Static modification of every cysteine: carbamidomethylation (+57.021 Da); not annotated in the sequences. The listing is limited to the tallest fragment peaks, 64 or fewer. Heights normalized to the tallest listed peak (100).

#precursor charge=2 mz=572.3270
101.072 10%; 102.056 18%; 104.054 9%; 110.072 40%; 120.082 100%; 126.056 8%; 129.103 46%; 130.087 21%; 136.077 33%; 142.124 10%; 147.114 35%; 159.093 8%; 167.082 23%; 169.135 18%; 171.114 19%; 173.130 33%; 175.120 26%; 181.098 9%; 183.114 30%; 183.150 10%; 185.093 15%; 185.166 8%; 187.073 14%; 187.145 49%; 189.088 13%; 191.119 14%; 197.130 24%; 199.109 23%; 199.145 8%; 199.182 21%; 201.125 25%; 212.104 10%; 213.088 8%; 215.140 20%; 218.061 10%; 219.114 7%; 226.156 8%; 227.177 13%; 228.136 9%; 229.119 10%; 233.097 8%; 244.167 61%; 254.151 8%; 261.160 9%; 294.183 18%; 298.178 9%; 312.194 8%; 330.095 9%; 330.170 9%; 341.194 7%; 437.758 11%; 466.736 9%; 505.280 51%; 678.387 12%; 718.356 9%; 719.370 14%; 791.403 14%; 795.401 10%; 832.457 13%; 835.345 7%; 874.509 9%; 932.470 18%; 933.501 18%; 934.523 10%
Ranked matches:
#1 IPTIVDPNFK [99%]
Intensity explained: 29%; Backbone bonds with an ion: 6 of 9; Organism: Candida albicans; Observed mass: 1142.639 Da
Fragment assignments:
101.072 10% none; 102.056 18% none; 104.054 9% none; 110.072 40% none; 120.082 100% imm. F; 126.056 8% none; 129.103 46% y1-H2O; 130.087 21% y1-NH3; 136.077 33% none; 142.124 10% none; 147.114 35% y1; 159.093 8% none; 167.082 23% none; 169.135 18% none; 171.114 19% none; 173.130 33% none; 175.120 26% none; 181.098 9% none; 183.114 30% none; 183.150 10% a2; 185.093 15% none; 185.166 8% none; 187.073 14% none; 187.145 49% none; 189.088 13% none; 191.119 14% none; 197.130 24% none; 199.109 23% none; 199.145 8% none; 199.182 21% none; 201.125 25% none; 212.104 10% none; 213.088 8% none; 215.140 20% none; 218.061 10% none; 219.114 7% none; 226.156 8% none; 227.177 13% none; 228.136 9% none; 229.119 10% none; 233.097 8% none; 244.167 61% none; 254.151 8% none; 261.160 9% none; 294.183 18% y2; 298.178 9% none; 312.194 8% b3; 330.095 9% none; 330.170 9% none; 341.194 7% none; 437.758 11% none; 466.736 9% none; 505.280 51% y4; 678.387 12% none; 718.356 9% none; 719.370 14% y6; 791.403 14% none; 795.401 10% none; 832.457 13% y7; 835.345 7% none; 874.509 9% none; 932.470 18% none; 933.501 18% y8; 934.523 10% none

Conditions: In terms of species, the sample is from Candida albicans. Conditions of this sample: material: isolated mitochondria; extract: FASP trypsin digest. Proteins were digested with trypsin. Fragment spectra were generated by HCD and measured on LTQ Orbitrap Elite.